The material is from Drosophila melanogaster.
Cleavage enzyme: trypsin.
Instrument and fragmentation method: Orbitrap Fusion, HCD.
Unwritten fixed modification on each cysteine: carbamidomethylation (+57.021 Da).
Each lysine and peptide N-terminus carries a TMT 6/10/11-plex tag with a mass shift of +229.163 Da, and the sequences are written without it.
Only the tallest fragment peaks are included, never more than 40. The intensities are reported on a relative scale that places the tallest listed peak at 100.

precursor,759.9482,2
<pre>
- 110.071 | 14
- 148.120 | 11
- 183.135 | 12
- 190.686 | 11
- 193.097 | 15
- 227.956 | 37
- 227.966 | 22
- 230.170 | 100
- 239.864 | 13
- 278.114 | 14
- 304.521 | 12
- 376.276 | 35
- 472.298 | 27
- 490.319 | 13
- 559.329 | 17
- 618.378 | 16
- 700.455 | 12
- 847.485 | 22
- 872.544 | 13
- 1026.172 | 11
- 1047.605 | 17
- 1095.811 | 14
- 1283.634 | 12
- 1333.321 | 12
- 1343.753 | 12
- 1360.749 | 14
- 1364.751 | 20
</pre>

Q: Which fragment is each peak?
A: 376.28 is y1, 490.32 is y2, 618.38 is y3, 847.49 is y5, 1047.61 is y7, 472.30 is b2, 559.33 is b3, 230.17 is whole tag

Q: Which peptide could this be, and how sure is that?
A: IESLTQQNK
ID confidence: confident

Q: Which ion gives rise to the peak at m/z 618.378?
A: The ion observed at m/z 618.378 is y3. It represents the last 3 residues (QNK), charge 1+.

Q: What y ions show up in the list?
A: y1, y2, y3, y5 and y7.

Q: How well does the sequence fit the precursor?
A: Calculated m/z 759.9482 implies an error of 0.0 ppm.